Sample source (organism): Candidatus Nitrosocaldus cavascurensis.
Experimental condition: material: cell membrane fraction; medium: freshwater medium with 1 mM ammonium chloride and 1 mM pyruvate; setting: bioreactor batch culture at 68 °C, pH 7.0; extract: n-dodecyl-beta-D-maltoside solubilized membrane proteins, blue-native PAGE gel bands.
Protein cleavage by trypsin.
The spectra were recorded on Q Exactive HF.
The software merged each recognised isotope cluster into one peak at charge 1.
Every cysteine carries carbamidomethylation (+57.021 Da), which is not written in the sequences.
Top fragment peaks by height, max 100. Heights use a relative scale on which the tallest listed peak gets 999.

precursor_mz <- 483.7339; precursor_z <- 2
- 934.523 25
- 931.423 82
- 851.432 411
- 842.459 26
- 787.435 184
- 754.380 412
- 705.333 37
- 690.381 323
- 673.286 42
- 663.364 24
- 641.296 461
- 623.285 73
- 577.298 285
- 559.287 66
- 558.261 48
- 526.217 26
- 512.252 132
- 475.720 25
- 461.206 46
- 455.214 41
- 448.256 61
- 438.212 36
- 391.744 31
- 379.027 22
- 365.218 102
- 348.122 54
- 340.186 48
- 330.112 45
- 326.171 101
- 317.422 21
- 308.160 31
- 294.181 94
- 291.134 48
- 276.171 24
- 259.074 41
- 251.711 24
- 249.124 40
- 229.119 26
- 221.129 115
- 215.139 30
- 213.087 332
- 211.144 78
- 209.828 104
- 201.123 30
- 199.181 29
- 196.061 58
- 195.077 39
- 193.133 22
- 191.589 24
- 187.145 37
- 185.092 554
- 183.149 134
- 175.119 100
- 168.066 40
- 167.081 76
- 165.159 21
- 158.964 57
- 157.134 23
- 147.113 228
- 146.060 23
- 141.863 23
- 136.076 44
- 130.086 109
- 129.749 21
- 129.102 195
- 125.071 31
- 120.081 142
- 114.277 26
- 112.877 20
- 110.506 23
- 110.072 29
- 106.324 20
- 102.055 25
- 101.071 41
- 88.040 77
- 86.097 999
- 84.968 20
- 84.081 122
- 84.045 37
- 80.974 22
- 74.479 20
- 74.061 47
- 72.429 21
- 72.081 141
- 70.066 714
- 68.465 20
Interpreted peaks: y_1 +K = 147.113, y_2 +F = 294.181, y_3 +A = 365.218, y_4 +M[+15.9949] = 512.252, y_5 +E = 641.296, y_6 +L = 754.380, y_7 +P = 851.432, b_2 +DP = 213.087, b_3 +L = 326.171, b_4 +E = 455.214, b_6 +M[+15.9949]A = 673.286, y_1-H2O = 129.102, y_1-NH3 = 130.086, y_2-H2O = 276.171, y_4-CH4SO = 448.256, y_5-CH4SO = 577.298, y_5-H2O = 623.285, y_6-CH4SO = 690.381, y_7-CH4SO = 787.435, b_2-H2O = 195.077, b_3-H2O = 308.160, a_1 = 88.040, a_2 = 185.092, int. PL-CO = 183.149, int. PL = 211.144, int. EM[+15.9949]A-H2O = 330.112, int. PLE = 340.186, int. EM[+15.9949]A = 348.122, int. LEM[+15.9949]A = 461.206, int. PLEM[+15.9949]A = 558.261, imm P = 70.066, imm E-H2O = 84.045, imm K-NH3 = 84.081, imm L/I = 86.097, imm E = 102.055, imm F = 120.081
Leading candidate: DPLEM[+15.9949]AFK
ID confidence: 0.99
Theoretical neutral mass: 965.4528 Da; Error: +0.4 ppm; Explained intensity: 78%; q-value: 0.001; Protein: Ammonia monooxygenase subunit A (amoA, A0A2I7UGI1); Residues: 149-156; Measured neutral mass: 965.453 Da